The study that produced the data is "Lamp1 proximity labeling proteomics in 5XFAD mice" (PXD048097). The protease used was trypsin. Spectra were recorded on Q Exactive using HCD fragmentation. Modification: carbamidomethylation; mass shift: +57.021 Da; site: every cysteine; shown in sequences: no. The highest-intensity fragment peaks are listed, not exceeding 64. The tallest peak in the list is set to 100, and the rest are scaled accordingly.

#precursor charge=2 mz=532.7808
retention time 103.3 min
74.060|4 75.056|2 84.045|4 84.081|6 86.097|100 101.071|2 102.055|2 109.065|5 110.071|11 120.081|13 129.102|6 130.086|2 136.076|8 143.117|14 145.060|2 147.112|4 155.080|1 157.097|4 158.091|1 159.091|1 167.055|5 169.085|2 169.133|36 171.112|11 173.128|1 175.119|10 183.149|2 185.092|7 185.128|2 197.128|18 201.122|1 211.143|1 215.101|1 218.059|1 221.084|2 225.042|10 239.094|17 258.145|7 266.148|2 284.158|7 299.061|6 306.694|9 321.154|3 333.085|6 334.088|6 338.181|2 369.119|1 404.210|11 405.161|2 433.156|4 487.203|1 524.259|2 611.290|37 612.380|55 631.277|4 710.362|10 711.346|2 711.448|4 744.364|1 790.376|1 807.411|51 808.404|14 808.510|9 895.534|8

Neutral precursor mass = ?
1063.547 Da. Working: subtract the proton mass 1.00728 from the m/z, then multiply by 2.

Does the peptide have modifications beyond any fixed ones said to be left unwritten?
Modifications to report: none.

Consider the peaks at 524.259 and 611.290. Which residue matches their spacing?
The spacing comes out at 87.031. That corresponds to serine (S), residue mass 87.032.

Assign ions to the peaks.
86.10 = imm(L/I), 136.08 = imm(Y), 143.12 = GI-CO internal, 145.06 = b2+, 158.09 = y1-NH3+, 159.09 = imm(W), 169.13 = PV-CO internal, 171.11 = GI internal, 175.12 = y1+, 183.15 = IP-CO internal, 197.13 = PV internal, 211.14 = IP internal, 258.15 = b3+, 266.15 = PVS-H2O internal, 284.16 = PVS internal, 321.15 = y2-NH3+, 338.18 = y2+, 404.21 = y6++, 524.26 = y3+, 611.29 = y4+, 710.36 = y5+, 807.41 = y6+

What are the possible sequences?
1) SGIPVSWYR	firm

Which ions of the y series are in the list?
y1, y2, y3, y4, y5 and y6.

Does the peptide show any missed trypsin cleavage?
Missed sites: 0.